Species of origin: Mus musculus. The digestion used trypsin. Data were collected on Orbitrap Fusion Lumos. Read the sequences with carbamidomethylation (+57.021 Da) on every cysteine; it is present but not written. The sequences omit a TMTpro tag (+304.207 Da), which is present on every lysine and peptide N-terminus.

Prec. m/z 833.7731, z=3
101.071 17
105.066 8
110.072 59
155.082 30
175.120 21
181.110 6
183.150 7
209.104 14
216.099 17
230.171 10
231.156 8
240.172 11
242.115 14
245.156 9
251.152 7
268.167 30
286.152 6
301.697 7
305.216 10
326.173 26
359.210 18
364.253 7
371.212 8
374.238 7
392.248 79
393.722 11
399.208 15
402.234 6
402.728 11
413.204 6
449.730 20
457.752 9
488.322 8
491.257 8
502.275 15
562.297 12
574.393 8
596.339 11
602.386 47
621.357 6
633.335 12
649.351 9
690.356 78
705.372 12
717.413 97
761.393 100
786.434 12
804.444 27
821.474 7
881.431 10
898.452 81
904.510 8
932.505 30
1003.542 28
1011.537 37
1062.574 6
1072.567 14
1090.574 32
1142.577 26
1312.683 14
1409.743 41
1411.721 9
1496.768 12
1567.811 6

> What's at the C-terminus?
The residue is arginine (R).

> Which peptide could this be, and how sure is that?
  SPLDSQASPGLMLHAGAATSQR	99%

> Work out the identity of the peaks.
y1 +R (175.120) | y4 +TSQ (491.257) | y5 +A (562.297) | y6 +A (633.335) | y7 +G (690.356) | y8 +A (761.393) | y9 +H (898.452) | y9(2+) (449.730) | y10 +L (1011.537) | y11 +M (1142.577) | y13 +GL (1312.683) | y14 +P (1409.743) | y14(2+) (705.372) | y15 +S (1496.768) | y16 +A (1567.811) | b1 +S (392.248) | b3 +PL (602.386) | b4 +D (717.413) | b5 +S (804.444) | b6 +Q (932.505) | b7 +A (1003.542) | b8 +S (1090.574) | y2-NH3 (286.152) | y9-NH3 (881.431) | b5-H2O (786.434) | b8-H2O (1072.567) | a1 (364.253) | a3 (574.393) | a6 (904.510) | a8 (1062.574) | int. PG (155.082) | int. HA-CO (181.110) | int. HA (209.104) | int. SQ (216.099) | int. SPG (242.115) | int. LH (251.152) | int. PGL (268.167) | int. PLD (326.173) | int. PGLM (399.208) | int. PLDS (413.204) | int. PGLMLH (649.351) | Imm-Q (101.071) | Imm-H (110.072) | intact tag (305.216)